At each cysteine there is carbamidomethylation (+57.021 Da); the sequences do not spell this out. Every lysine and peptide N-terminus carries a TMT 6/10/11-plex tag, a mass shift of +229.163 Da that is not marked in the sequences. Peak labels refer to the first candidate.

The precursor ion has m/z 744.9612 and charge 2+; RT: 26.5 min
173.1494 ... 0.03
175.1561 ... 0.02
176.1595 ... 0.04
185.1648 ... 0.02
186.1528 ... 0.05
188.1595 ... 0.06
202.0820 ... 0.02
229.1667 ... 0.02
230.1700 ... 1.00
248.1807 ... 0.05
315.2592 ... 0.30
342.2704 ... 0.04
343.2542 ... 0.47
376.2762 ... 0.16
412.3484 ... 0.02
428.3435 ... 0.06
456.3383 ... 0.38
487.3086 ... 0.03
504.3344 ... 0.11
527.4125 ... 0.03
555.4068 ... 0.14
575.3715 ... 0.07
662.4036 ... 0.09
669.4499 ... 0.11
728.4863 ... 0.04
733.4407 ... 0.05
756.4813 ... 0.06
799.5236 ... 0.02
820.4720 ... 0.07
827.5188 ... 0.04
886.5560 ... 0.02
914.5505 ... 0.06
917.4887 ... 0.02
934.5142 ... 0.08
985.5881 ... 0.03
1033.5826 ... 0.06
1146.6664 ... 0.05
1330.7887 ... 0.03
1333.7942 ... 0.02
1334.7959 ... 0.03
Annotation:
cleaved tag: 230.1700
b1: 343.2542
b2: 456.3383
a1: 315.2592
y1: 376.2762
b3: 555.4068
y2: 504.3344
b4: 669.4499
y4: 662.4036
y7: 934.5142
y3: 575.3715
y6: 820.4720
b7: 914.5505
b5: 756.4813
a2: 428.3435
y8: 1033.5826
y9: 1146.6664
y5: 733.4407
b6: 827.5188
a5: 728.4863
a3: 527.4125
b8: 985.5881
y2-NH3: 487.3086
internal NS: 202.0820
y7-NH3: 917.4887
a7: 886.5560
a6: 799.5236
Plausible peptides:
* ILVNSASAQK | confident, 99%
Modifications: only the fixed ones | Chemical formula: C60[13C]8H119N15[15N]2O19 | Calculated monoisotopic mass: 1487.9077 Da | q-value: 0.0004 | Source protein: CLIP-associating protein 2 (Clasp2, Q99JD4) | Protein positions: 489-498 | Neutral mass: 1487.908 Da

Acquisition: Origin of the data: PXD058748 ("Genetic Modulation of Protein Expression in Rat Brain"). Sample organism: Rattus norvegicus. Experimental condition: material: whole brain. The digestion used trypsin. These are HCD spectra acquired on Orbitrap Fusion.